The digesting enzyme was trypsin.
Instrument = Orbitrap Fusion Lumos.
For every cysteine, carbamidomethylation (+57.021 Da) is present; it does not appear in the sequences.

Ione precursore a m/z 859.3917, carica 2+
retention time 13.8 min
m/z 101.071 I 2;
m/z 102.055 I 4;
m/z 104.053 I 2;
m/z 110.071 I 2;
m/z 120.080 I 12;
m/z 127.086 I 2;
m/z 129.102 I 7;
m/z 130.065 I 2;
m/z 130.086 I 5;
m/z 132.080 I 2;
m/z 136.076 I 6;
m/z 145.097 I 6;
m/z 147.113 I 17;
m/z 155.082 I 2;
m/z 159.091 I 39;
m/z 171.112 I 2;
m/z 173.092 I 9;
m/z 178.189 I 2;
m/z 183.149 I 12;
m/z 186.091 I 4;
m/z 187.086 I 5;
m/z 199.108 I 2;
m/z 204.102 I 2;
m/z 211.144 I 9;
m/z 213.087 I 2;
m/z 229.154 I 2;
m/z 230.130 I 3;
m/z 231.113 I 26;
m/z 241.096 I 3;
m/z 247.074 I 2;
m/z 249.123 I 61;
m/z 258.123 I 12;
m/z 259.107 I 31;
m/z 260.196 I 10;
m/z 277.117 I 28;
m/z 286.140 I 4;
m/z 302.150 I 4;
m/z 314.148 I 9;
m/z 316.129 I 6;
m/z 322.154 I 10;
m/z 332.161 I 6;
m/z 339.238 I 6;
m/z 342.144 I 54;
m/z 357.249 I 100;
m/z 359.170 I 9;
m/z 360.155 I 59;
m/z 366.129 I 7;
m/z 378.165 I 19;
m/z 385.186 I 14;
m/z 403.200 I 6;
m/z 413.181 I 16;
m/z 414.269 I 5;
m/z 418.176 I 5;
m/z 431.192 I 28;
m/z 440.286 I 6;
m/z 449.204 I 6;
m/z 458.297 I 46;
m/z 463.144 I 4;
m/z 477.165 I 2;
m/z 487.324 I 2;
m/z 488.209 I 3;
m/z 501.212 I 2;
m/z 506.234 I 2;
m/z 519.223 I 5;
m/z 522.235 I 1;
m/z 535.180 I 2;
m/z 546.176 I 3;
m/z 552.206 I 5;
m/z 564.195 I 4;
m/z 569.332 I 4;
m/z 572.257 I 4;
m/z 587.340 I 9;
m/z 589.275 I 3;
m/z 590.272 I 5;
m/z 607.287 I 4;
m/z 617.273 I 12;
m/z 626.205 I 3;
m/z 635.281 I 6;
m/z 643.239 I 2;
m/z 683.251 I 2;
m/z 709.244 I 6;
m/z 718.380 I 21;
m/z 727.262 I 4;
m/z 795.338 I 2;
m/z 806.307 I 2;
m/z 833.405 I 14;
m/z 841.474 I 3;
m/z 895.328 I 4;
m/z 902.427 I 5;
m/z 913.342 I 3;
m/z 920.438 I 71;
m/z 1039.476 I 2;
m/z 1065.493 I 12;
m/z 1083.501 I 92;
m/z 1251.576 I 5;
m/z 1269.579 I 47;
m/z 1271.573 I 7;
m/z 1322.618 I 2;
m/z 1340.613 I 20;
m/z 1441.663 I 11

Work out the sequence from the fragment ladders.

The precursor's neutral mass is 1716.769 Da, given m/z 859.3917 and charge 2+.

y ladder, starting at 19.018 for water plus a proton, read from the C-terminus:
y1 147.113: +128.095 = K
y2 260.196: +113.083 = L/I
y3 357.249: +97.053 = P
y4 458.297: +101.048 = T
y5 587.340: +129.043 = E
y6 718.380: +131.040 = M
y7 833.405: +115.025 = D
y8 920.438: +87.033 = S
y9 1083.501: +163.063 = Y
y10 1269.579: +186.078 = W
y11 1340.613: +71.034 = A
y12 1441.663: +101.050 = T
End of the y ladder to MH+: 276.11 = a mass that would fit E + F

b ladder, starting at 1.007 for a proton, read from the N-terminus:
b2 277.117: +276.110 = a mass that would fit E + F
b3 378.165: +101.048 = T
b4 449.204: +71.039 = A
b5 635.281: +186.077 = W

What the steps support is (276.110 Da)TAWYSDMETPLK; they leave the rest open. Mass does not tell L from I, so L stands for either.

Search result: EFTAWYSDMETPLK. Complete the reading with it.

EF weighs 276.111, for the gap of 276.110.
The peptide's calculated mass is 1716.771 Da.

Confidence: 99%
Matched peaks:
mz,ion
357.249,y3
1083.501,y9
920.438,y8
249.123,a2
360.155,b3-H2O
1269.579,y10
458.297,y4
159.091,immonium W
259.107,b2-H2O
431.192,b4-H2O
277.117,b2
718.380,y6
1340.613,y11
378.165,b3
147.113,y1
833.405,y7
617.273,b5-H2O
183.149,int(PL-CO)
258.123,int(AW)
120.080,immonium F
1065.493,y9-H2O
1441.663,y12
260.196,y2
211.144,int(PL)
587.340,y5
359.170,int(TAW)
173.092,int(TA)
366.129,int(YSD)
129.102,y1-H2O
440.286,y4-H2O
145.097,int(TA-CO)
339.238,y3-H2O
136.076,immonium Y
635.281,b5
449.204,b4
130.086,y1-NH3
1251.576,y10-H2O
902.427,y8-H2O
552.206,int(WYSD)
569.332,y5-H2O
102.055,a1
607.287,a5
230.130,int(AW-CO)
199.108,int(TP)
477.165,int(DMET)
155.082,int(TA-H2O)
104.053,immonium M
247.074,int(DM)
171.112,int(TP-CO)
522.235,int(TAWY)